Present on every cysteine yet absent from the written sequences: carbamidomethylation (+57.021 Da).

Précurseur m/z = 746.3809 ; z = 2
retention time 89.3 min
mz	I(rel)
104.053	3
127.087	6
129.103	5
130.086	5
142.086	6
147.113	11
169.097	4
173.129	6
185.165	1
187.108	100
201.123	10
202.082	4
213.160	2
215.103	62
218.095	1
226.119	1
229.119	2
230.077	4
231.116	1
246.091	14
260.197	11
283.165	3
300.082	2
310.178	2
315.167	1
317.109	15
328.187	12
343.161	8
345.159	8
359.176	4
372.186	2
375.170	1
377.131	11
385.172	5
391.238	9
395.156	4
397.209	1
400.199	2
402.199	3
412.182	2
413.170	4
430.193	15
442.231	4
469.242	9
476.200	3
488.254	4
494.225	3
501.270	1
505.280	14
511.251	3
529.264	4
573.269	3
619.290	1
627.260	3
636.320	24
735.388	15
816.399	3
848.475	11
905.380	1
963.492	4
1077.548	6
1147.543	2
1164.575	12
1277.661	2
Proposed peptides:
1. DVLSNDLVMNMLK - secure
Modified residues: none; Monoisotopic mass: 1490.7473 Da; Source protein: Fructose-1,6-bisphosphatase 1 (FBP1, P09467); Organism: Homo sapiens; Neutral mass: 1490.747 Da
What each peak is: 147.113 y1 +K; 260.197 y2 +L; 391.238 y3 +M; 505.280 y4 +N; 636.320 y5 +M; 735.388 y6 +V; 848.475 y7 +L; 963.492 y8 +D; 1077.548 y9 +N; 1164.575 y10 +S; 1277.661 y11 +L; 215.103 b2 +DV; 328.187 b3 +L; 529.264 b5 +SN; 129.103 y1-H2O; 130.086 y1-NH3; 488.254 y4-NH3; 619.290 y5-NH3; 1147.543 y10-NH3; 310.178 b3-H2O; 397.209 b4-H2O; 511.251 b5-H2O; 627.260 b6-NH3; 187.108 a2; 501.270 a5; 173.129 int. LS-CO; 185.165 int. VL-CO; 201.123 int. LS; 202.082 int. SN; 213.160 int. VL; 218.095 int. MN-CO; 229.119 int. DL; 230.077 int. ND; 231.116 int. VM; 246.091 int. MN; 315.167 int. LSN; 317.109 int. SND; 343.161 int. NDL; 345.159 int. VMN; 359.176 int. NML; 377.131 int. MNM; 430.193 int. LSND; 442.231 int. NDLV; 476.200 int. VMNM; 104.053 M immonium

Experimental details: This sample is of Homo sapiens origin. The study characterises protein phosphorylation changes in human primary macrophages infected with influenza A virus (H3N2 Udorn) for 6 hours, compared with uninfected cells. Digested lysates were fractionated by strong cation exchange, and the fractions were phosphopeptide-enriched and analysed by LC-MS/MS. The fragmentation method was HCD.